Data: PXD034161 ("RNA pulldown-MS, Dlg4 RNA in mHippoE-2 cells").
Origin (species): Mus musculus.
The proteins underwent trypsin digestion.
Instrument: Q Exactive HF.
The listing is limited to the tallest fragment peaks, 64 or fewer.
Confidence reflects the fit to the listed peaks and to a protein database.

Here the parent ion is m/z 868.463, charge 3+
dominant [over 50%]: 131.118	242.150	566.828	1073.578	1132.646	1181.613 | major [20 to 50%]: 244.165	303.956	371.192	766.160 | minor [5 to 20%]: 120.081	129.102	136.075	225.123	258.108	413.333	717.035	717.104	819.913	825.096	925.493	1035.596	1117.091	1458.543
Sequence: LQESPSLSALSETQPPSPARPSVPK, probability 90%
Molecular formula: C113H187N31O39
Share of listed intensity explained: 68%
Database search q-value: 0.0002
Protein: Striated muscle-specific serine/threonine-protein kinase (Speg, Q62407)
Organism: Mus musculus
Precursor neutral mass: 2602.367 Da
Ions assigned: 129.102 -> y1-H2O; 225.123 -> b2-NH3; 242.150 -> b2; 244.165 -> y2; 258.108 -> internal-QE; 371.192 -> b3; 566.828 -> y11++; 1035.596 -> y10; 1073.578 -> y21++; 1117.091 -> y22++; 1132.646 -> y11; 1181.613 -> y23++